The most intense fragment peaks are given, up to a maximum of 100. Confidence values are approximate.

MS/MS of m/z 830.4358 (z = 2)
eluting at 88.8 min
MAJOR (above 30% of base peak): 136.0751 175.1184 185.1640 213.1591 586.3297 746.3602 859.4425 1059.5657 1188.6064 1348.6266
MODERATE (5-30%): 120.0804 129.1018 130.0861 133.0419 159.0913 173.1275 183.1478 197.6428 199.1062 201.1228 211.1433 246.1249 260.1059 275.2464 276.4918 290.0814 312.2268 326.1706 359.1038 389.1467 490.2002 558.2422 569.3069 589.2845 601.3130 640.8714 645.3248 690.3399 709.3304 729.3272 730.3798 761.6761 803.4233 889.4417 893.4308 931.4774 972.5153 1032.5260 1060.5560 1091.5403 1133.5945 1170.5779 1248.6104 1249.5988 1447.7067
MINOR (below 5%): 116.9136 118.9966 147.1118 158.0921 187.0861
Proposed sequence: LVVC(cam)ESILC(cam)PSQVR [very high, 99%]
Chemical formula: C70H122N20O22S2
Calculated mass: 1658.8484 Da
Precursor mass error: +5.2 ppm
Matched intensity: 63%
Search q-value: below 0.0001
Observed mass: 1658.857 Da
Order not fixed by the main ion series: L1-V2, P10-V13
Fragment matches: 859.4425 -> y7, 746.3602 -> y6, 1059.5657 -> y9, 1348.6266 -> y11, 1188.6064 -> y10, 586.3297 -> y5, 213.1591 -> b2, 175.1184 -> y1, 185.1640 -> a2, 972.5153 -> y8, 1447.7067 -> y12, 201.1228 -> internal-SI, 729.3272 -> y6-17, 389.1467 -> internal-VC(cam)E, 1170.5779 -> y10-18, 260.1059 -> internal-VC(cam), 569.3069 -> y5-17, 173.1275 -> internal-SI-28, 312.2268 -> b3, 133.0419 -> imm(C(cam)), 290.0814 -> internal-C(cam)E, 158.0921 -> y1-17

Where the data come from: Taxon: Mytilus edulis. Peptides were generated by digestion with trypsin. Mass spectrometer used: Q Exactive.